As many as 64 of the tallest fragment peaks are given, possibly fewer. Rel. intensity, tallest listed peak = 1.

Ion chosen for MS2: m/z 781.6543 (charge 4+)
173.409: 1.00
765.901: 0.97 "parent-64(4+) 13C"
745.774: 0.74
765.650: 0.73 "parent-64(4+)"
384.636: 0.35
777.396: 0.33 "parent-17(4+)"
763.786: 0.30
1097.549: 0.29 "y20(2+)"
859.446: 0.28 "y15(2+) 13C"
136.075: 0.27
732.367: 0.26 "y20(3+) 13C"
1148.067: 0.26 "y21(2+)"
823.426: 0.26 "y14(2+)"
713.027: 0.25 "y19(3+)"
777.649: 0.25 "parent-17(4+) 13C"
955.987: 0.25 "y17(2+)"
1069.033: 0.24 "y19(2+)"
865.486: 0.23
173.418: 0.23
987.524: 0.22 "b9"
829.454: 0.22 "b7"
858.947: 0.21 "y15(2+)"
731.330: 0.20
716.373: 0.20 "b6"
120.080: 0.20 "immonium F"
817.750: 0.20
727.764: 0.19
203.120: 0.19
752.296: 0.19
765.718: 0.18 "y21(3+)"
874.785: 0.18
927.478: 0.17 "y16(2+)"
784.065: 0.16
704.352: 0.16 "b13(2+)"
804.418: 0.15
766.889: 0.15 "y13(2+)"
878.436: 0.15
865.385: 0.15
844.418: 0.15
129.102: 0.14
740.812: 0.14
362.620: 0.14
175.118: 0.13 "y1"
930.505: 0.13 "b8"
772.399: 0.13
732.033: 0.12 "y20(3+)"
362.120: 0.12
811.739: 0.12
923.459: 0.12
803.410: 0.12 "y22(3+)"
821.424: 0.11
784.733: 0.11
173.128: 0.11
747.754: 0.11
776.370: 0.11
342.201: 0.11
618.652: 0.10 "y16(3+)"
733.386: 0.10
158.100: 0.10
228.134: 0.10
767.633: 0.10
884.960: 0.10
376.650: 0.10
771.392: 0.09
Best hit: RILEM(ox)GITGPEGHALSRPEELEAEAVFR [90%]
Modified residues: oxidation on M5 | Molecular formula: C135H219N39O44S | Precursor mass error: +2.0 ppm | Share of listed intensity explained: 48% | Bond coverage: 10 of 27 | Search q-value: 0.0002 | From protein: Dihydropyrimidinase-related protein 1 (CRMP1, Q14194) | Residues: 211-238 | Organism: Homo sapiens | Neutral mass: 3122.588 Da | Stretches of unproven order: R1-G6, P10-E11, S16-F27

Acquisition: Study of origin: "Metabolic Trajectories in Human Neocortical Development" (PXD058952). Source organism: Homo sapiens. Digested with trypsin. Fragment spectra were generated by HCD and measured on Orbitrap Fusion.